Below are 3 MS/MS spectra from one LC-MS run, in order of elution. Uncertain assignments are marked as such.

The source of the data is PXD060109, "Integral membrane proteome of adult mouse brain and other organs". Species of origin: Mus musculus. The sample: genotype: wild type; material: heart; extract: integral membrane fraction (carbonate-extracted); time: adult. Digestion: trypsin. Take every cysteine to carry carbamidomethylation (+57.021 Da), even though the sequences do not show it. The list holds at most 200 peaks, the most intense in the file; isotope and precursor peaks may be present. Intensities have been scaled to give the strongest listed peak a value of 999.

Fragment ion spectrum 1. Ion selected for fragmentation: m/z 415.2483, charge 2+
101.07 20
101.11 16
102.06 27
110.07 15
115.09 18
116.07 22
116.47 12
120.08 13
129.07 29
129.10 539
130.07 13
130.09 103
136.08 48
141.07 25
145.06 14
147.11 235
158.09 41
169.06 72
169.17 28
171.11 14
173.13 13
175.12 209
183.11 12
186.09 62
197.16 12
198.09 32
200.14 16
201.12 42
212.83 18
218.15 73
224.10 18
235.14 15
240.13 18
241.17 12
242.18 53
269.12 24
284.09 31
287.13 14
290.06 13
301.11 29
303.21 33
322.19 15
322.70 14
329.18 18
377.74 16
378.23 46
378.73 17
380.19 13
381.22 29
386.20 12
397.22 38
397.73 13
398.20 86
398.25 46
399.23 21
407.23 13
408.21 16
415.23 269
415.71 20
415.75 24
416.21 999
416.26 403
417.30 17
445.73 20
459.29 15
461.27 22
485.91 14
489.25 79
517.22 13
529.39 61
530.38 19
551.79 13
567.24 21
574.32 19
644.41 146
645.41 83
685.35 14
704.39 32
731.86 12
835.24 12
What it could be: no confident match
Neutral mass: 828.482 Da

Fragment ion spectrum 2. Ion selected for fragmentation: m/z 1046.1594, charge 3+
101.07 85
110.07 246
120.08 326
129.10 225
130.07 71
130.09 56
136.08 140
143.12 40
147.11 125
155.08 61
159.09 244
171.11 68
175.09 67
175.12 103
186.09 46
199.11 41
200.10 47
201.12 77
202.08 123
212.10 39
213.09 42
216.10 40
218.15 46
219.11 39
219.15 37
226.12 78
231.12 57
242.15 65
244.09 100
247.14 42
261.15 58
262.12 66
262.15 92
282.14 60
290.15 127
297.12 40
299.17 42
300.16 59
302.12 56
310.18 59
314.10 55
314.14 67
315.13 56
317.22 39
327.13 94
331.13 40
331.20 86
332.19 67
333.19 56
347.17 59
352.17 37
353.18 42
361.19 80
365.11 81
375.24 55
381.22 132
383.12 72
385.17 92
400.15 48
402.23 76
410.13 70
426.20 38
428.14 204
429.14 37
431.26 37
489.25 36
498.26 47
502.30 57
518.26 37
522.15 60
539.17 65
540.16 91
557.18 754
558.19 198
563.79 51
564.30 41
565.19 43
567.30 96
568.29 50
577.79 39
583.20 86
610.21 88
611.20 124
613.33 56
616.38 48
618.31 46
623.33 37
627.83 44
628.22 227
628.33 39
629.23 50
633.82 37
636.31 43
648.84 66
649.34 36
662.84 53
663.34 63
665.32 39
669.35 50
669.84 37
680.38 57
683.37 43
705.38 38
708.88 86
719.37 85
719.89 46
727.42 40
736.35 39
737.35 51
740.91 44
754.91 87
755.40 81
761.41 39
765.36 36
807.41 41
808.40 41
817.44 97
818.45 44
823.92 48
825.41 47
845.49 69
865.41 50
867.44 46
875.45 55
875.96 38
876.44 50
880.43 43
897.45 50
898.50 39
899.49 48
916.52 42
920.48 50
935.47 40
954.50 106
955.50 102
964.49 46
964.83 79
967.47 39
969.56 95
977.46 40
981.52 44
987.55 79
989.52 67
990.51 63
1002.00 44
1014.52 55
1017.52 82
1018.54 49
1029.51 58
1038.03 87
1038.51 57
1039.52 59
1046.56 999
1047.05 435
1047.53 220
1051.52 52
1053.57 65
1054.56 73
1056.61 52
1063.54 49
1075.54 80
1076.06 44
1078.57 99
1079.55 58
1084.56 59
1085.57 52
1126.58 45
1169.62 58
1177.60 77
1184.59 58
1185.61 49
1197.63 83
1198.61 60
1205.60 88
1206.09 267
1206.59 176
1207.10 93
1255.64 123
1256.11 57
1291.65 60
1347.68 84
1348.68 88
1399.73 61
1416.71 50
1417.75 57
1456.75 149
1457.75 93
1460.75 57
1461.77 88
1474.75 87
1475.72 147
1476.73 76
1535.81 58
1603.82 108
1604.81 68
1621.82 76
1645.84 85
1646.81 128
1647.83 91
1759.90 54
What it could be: unidentified
Neutral mass: 3135.456 Da

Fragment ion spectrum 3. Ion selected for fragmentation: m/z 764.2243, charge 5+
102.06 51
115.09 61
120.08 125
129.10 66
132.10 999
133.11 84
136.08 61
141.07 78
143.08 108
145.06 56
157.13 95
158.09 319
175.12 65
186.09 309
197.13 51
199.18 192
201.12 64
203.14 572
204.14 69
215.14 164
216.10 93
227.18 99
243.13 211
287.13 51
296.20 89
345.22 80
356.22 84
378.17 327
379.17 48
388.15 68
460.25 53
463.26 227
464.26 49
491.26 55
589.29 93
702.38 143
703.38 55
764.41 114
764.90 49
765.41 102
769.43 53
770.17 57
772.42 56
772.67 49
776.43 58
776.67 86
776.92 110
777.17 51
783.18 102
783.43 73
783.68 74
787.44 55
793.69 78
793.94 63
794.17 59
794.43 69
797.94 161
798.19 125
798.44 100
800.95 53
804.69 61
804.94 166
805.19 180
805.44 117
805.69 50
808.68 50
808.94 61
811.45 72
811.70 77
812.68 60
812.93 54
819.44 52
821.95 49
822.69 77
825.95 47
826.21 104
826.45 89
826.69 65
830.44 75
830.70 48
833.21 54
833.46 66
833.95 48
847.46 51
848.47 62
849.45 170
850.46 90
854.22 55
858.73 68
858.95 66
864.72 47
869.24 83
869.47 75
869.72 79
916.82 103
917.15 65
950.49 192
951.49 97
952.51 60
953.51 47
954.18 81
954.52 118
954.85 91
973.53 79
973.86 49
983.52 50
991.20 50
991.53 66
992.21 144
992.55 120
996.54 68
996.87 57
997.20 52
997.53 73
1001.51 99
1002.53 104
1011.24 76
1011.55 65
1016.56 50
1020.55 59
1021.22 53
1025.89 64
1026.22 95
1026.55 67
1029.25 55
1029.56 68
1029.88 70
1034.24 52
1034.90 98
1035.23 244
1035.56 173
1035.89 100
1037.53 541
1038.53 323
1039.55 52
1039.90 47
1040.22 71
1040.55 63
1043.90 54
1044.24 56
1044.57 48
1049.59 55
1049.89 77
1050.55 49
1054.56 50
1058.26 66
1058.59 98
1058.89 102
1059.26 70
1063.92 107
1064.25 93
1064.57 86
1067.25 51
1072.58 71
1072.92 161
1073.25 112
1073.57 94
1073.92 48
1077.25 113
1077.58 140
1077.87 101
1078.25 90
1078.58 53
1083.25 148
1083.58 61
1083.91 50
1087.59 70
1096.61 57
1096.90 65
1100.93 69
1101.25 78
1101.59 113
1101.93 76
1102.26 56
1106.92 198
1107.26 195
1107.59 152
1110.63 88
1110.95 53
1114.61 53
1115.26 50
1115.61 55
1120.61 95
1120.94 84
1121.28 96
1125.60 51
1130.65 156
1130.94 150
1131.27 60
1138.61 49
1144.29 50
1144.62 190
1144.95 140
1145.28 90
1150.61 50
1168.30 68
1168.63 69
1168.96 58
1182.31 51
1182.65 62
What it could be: no confident match
Neutral mass: 3816.085 Da